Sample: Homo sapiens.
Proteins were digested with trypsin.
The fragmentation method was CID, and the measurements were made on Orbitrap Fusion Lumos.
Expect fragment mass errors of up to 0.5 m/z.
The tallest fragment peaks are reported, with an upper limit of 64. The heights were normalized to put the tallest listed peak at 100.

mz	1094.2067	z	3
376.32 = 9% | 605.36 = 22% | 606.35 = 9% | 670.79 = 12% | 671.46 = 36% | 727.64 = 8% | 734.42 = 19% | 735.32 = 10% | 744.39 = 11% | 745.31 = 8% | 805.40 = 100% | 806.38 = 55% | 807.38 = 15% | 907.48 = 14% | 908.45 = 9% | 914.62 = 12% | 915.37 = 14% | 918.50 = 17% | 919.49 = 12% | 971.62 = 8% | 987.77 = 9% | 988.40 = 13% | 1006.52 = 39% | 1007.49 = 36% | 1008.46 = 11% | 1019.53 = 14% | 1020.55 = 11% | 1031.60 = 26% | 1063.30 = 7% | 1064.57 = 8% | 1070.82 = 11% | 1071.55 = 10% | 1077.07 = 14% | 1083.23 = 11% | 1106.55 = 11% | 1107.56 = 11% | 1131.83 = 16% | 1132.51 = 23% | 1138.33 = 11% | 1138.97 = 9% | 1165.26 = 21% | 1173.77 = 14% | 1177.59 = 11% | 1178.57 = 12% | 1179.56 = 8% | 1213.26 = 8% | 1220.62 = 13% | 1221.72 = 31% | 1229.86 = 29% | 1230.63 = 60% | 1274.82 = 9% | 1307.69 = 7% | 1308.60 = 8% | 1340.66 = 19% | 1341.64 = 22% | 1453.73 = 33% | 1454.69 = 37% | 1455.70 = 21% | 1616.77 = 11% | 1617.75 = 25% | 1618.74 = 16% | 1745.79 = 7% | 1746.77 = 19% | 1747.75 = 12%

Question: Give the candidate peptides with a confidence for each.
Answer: [TMT6plex]-INTADYVGNYLYENNSNSTIAENDK[TMT6plex] - 0.99

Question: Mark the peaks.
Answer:
y1: 376.32
y3: 605.36
y3 iso1: 606.35
y4: 734.42
y4 iso1: 735.32
b5: 744.39
y5: 805.40
y5 iso1: 806.38
b6: 907.48
b6 iso1: 908.45
y14^2: 914.62
y6: 918.50
y6 iso1: 919.49
b15^2: 987.77
b7: 1006.52
y7: 1019.53
y7 iso1: 1020.55
y8: 1106.55
b18^2: 1131.83
y18^2: 1138.33
b9: 1177.59
y19-H2O^2: 1178.57
y9: 1220.62
y10: 1307.69
b10: 1340.66
b11: 1453.73
b11 iso1: 1454.69
b12: 1616.77
b13: 1745.79

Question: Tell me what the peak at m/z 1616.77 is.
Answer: The peak at m/z 1616.77 is b12: the first 12 residues (INTADYVGNYLY), charge 1+.

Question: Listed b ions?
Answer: b5, b6, b7, b9, b10, b11, b12, b13, b15 and b18.